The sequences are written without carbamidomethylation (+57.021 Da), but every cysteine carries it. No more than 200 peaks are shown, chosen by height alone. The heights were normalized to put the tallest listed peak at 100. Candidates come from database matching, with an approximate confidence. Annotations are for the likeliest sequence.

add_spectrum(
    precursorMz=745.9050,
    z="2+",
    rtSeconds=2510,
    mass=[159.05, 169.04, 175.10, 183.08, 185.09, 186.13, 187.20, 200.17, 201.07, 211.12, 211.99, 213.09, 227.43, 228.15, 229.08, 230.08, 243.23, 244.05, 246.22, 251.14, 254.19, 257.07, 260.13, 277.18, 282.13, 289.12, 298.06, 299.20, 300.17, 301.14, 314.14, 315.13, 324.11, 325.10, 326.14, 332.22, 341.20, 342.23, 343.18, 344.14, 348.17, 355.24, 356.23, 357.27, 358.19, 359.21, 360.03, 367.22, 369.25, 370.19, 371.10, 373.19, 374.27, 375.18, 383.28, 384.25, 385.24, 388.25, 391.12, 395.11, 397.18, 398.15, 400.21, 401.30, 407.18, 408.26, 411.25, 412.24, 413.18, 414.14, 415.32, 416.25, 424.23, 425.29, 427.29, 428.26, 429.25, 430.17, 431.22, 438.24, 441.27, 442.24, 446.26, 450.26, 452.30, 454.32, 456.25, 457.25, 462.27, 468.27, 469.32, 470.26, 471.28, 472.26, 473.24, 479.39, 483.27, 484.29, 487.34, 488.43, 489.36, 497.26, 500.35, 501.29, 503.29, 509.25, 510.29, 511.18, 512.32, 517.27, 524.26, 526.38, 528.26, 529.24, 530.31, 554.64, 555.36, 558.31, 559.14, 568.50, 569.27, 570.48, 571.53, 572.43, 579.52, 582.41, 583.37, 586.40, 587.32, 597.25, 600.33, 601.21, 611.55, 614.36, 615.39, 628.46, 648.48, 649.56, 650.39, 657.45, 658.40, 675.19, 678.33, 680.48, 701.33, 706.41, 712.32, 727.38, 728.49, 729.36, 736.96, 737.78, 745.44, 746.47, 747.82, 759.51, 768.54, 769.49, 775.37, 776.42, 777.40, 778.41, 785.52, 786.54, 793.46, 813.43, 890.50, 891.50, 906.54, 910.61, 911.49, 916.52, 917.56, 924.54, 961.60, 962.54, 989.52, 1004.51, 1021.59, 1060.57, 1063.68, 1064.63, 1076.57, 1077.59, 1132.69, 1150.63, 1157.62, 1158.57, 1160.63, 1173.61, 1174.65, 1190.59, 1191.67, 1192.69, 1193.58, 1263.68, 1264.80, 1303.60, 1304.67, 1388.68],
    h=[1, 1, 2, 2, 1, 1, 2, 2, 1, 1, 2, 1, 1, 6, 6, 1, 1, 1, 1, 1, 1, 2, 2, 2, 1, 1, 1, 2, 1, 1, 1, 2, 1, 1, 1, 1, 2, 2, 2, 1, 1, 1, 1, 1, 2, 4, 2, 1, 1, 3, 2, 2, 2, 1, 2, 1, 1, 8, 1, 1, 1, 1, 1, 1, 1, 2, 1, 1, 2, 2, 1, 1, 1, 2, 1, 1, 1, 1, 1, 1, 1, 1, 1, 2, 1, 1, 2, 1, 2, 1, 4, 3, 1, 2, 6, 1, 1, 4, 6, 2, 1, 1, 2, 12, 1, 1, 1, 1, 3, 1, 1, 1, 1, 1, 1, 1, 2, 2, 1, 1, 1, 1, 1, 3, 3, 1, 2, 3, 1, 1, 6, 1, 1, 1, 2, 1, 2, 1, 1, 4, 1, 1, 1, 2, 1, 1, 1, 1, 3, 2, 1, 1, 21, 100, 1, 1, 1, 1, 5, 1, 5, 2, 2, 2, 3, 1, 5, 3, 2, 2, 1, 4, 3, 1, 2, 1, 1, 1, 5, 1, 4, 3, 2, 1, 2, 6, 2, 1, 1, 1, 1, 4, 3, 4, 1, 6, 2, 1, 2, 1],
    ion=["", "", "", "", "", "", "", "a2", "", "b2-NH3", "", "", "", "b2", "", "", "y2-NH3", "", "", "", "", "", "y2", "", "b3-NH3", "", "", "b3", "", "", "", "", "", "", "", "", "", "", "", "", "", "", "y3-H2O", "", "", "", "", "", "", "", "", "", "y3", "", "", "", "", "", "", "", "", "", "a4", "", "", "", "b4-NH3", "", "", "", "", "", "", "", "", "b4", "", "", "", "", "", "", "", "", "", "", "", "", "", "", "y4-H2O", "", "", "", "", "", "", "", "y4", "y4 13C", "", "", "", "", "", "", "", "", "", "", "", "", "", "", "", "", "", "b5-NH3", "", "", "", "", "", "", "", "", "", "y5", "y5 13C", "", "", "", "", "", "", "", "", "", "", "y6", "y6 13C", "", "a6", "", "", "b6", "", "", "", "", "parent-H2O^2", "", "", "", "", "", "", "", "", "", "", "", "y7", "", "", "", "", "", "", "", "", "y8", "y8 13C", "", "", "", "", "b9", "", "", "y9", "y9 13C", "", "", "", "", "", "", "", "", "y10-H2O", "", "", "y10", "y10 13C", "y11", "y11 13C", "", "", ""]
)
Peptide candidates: {"LNAEFMQAVLNLK": "99%"}
Mods: none | Chemical formula: C67H111N17O19S | Monoisotopic mass: 1489.7963 Da | Precursor mass error: -0.6 ppm | Bond coverage: 10 of 12 | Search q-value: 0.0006 | Precursor neutral mass: 1489.795 Da | Order not fixed by the main ion series: L1-N2, L12-K13

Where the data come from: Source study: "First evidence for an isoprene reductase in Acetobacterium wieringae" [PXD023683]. The digest was prepared with trypsin. These are HCD spectra acquired on Orbitrap Fusion Lumos. Fragment m/z values are accurate only to about 0.5.